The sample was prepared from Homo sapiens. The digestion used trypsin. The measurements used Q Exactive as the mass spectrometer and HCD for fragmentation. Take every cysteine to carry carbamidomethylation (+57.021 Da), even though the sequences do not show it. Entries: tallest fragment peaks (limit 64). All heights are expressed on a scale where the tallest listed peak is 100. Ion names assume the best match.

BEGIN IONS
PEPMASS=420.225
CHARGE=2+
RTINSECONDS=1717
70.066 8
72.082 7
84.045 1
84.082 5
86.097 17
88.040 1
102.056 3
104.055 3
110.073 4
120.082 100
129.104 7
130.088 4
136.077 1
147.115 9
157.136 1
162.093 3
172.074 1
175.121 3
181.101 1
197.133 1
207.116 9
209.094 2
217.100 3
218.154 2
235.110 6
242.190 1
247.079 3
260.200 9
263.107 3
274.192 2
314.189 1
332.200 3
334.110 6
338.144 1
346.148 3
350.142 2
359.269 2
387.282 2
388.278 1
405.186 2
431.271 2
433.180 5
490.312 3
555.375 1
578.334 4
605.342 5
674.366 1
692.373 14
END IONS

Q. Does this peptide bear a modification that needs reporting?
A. No, nothing to report.

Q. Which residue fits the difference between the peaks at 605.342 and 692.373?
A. The spacing comes out at 87.031. That corresponds to serine (S), residue mass 87.032.

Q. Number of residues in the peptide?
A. The peptide is 7 residues long.

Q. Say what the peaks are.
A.
V immonium	72.08
K-NH3 immonium	84.08
L/I immonium	86.10
D immonium	88.04
M immonium	104.06
F immonium	120.08
y1-H2O	129.10
y1-NH3	130.09
y1	147.12
a2	207.12
b2-H2O	217.10
b2	235.11
y2-H2O	242.19
int. DM	247.08
y2	260.20
int. SDM	334.11
int. DMV	346.15
b3	350.14
y3	359.27
int. SDMV	433.18
y4	490.31
y5	605.34
y6-H2O	674.37
y6	692.37

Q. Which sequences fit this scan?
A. FSDMVLK - 99%

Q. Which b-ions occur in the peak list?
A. b2 and b3.

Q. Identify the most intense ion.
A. Assignment for m/z 120.082: F immonium, i.e. the immonium ion of phenylalanine.